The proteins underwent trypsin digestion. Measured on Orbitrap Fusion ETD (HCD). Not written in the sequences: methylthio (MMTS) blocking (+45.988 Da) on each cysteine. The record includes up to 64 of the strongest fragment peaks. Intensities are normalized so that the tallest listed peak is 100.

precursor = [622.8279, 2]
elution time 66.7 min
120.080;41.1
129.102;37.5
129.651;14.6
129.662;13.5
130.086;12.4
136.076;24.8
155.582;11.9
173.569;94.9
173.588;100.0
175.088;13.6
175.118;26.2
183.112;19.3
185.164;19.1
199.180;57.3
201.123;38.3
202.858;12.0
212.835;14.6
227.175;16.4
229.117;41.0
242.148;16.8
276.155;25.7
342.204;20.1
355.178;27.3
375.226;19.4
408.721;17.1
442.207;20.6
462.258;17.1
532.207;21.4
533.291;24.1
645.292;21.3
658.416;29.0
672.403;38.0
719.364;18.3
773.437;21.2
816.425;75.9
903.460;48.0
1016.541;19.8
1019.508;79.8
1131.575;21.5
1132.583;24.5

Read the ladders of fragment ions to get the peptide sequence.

In neutral form, the 2+ precursor at m/z 622.8279 has a mass of 1243.641 Da.

Reading the y ions from the C-terminus, with water plus a proton (19.018) as the start:
y2 276.155: +257.137 = a gap (could be E + K, or R + T, in either order)
y3 375.226: +99.071 = V
y4 462.258: +87.032 = S
y5 533.291: +71.033 = A
y6 719.364: +186.073 = W
y7 816.425: +97.061 = P
y8 903.460: +87.035 = S
y9 1016.541: +113.081 = L/I
y10 1131.575: +115.034 = D
MH+ exceeds the last y ion by 113.07, corresponding to L/I

b ladder from the N-terminus, baseline proton = 1.007:
b2 229.117: +228.110 = a gap (could be D + L/I, or E + V, or M + P, in either order)
b3 342.204: +113.087 = L/I

Result: LDLSPWASV[gap 257.137], incomplete where a mass is shown. Any L could be I.

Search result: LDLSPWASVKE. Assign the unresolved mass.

KE accounts for the 257.137 gap (calc. 257.138).
Calculated mass 1243.645 Da; observed 1243.641 Da.

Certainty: 99%
Peak identities: a2 = 201.12; b2 = 229.12; y2 = 276.16; b3 = 342.20; internal-PWA = 355.18; y3 = 375.23; y7(2+) = 408.72; internal-SPWA = 442.21; y4 = 462.26; y5 = 533.29; y6 = 719.36; y7 = 816.43; y8 = 903.46; y9 = 1016.54; y10 = 1131.58; y10 iso1 = 1132.58
Likely interfering peptide: LLDMDGIIVEK (2+), giving b2 = 227.18; b6 = 645.29; y6 = 658.42; y7 = 773.44; y9 = 1019.51